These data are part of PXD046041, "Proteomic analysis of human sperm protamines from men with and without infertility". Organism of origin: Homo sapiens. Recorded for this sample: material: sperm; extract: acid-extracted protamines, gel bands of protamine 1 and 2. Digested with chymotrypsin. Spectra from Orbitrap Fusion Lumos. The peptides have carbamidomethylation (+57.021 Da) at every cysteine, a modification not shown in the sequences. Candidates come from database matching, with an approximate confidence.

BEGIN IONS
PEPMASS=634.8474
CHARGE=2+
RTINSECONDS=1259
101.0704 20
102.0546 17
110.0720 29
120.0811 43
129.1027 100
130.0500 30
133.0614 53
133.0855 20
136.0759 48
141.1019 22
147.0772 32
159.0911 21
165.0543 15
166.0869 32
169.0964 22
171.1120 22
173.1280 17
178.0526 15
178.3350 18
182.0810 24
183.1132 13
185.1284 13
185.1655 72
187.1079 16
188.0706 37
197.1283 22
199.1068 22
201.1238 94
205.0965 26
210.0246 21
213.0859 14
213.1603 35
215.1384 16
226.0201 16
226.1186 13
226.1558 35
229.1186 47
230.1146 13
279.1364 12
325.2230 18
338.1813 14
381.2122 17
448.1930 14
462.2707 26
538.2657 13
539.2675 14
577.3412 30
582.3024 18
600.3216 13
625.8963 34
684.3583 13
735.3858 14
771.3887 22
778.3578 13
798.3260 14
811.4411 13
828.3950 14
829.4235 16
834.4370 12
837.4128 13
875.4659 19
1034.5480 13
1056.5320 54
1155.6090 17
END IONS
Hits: {"IVGSTSFPVKAY": "99%"}
Mods: none
Error: -0.8 ppm
Protein match: Zona pellucida-binding protein 1 (ZPBP, Q9BS86)
Species: Homo sapiens
Peptide ends: one end was not made by the enzyme
Marked peaks: a2 (185.1655), y10 (1056.5320), immonium Y (136.0759), immonium F (120.0811), b2 (213.1603), y5 (577.3412), y4-H2O (462.2707), y1 (182.0810), b8-H2O (771.3887), int. PVK (325.2230), y11 (1155.6090), y3 (381.2122), y7 (811.4411)